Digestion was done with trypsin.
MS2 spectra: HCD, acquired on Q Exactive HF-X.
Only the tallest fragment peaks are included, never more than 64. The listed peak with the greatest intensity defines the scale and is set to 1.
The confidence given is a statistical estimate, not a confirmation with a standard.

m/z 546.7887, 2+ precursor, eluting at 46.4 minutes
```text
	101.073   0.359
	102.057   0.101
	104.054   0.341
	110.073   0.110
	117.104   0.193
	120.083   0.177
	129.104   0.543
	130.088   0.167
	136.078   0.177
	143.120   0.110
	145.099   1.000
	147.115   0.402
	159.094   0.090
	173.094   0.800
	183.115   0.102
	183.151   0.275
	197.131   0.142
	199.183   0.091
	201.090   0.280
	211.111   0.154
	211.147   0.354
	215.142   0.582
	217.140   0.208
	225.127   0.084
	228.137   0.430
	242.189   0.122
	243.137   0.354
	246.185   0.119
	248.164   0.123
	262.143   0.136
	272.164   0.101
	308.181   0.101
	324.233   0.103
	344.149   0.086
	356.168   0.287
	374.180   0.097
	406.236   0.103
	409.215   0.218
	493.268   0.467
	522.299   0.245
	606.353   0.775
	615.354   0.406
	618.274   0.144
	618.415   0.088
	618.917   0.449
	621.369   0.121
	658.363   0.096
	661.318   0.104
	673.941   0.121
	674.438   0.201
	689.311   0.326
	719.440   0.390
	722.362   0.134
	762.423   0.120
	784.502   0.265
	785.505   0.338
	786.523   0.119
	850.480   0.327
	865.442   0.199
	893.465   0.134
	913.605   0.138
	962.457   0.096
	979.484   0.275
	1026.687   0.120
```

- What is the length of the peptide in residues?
  The peptide has 9 residues.

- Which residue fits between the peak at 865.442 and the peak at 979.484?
  The peaks are 114.042 apart, matching asparagine (N) with residue mass 114.043.

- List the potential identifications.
  INDEVLFDK 99%

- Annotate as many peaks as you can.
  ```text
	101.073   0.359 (?)
	102.057   0.101 (Imm-E)
	104.054   0.341 (?)
	110.073   0.110 (?)
	117.104   0.193 (?)
	120.083   0.177 (Imm-F)
	129.104   0.543 (y1-H2O)
	130.088   0.167 (y1-NH3)
	136.078   0.177 (?)
	143.120   0.110 (?)
	145.099   1.000 (?)
	147.115   0.402 (y1)
	159.094   0.090 (?)
	173.094   0.800 (?)
	183.115   0.102 (?)
	183.151   0.275 (?)
	197.131   0.142 (?)
	199.183   0.091 (?)
	201.090   0.280 (?)
	211.111   0.154 (b2-NH3)
	211.147   0.354 (?)
	215.142   0.582 (?)
	217.140   0.208 (?)
	225.127   0.084 (?)
	228.137   0.430 (b2)
	242.189   0.122 (?)
	243.137   0.354 (?)
	246.185   0.119 (?)
	248.164   0.123 (?)
	262.143   0.136 (y2)
	272.164   0.101 (?)
	308.181   0.101 (?)
	324.233   0.103 (?)
	344.149   0.086 (?)
	356.168   0.287 (?)
	374.180   0.097 (?)
	406.236   0.103 (?)
	409.215   0.218 (y3)
	493.268   0.467 (?)
	522.299   0.245 (y4)
	606.353   0.775 (?)
	615.354   0.406 (?)
	618.274   0.144 (?)
	618.415   0.088 (?)
	618.917   0.449 (?)
	621.369   0.121 (y5)
	658.363   0.096 (?)
	661.318   0.104 (?)
	673.941   0.121 (?)
	674.438   0.201 (?)
	689.311   0.326 (?)
	719.440   0.390 (?)
	722.362   0.134 (?)
	762.423   0.120 (?)
	784.502   0.265 (?)
	785.505   0.338 (?)
	786.523   0.119 (?)
	850.480   0.327 (?)
	865.442   0.199 (y7)
	893.465   0.134 (?)
	913.605   0.138 (?)
	962.457   0.096 (y8-NH3)
	979.484   0.275 (y8)
	1026.687   0.120 (?)
```